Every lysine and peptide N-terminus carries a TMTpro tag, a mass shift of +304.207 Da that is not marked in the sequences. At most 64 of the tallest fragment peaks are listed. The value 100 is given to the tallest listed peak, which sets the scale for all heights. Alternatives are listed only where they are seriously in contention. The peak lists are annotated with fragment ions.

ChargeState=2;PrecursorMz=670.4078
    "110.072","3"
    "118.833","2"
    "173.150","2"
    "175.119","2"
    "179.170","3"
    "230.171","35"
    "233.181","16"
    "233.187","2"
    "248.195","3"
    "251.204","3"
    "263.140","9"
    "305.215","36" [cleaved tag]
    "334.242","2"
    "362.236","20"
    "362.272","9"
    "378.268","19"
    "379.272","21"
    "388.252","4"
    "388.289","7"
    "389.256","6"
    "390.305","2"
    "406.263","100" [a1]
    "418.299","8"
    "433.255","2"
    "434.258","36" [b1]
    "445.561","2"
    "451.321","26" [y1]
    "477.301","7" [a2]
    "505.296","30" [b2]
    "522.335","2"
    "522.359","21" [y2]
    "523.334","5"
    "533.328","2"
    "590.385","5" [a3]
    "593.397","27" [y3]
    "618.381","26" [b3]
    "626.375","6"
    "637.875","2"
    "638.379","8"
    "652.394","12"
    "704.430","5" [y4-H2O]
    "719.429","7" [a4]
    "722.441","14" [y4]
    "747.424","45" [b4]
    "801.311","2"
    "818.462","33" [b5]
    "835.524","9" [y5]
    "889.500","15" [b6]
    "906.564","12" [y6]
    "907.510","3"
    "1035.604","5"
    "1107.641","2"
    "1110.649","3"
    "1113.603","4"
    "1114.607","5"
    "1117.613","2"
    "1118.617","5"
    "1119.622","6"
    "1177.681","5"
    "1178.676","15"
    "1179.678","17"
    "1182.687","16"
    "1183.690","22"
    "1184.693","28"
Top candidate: EALEAAK 0.90; alternatively EAIEAAK 0.05
PTMs: only the fixed ones; Chemical formula: C47[13C]14H104N10[15N]4O18; Calculated monoisotopic mass: 1338.8004 Da; Matched intensity: 56%; Bonds covered: 6 of 6; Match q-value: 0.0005; Precursor neutral mass: 1338.801 Da; Residues the ladder does not order: none

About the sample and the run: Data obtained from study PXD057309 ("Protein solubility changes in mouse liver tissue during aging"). The sample was obtained from Mus musculus. Sample details: run type: fraction series; material: liver; fraction: 31. The proteins had been digested by trypsin. MS/MS on Orbitrap Exploris 480, fragmentation by HCD.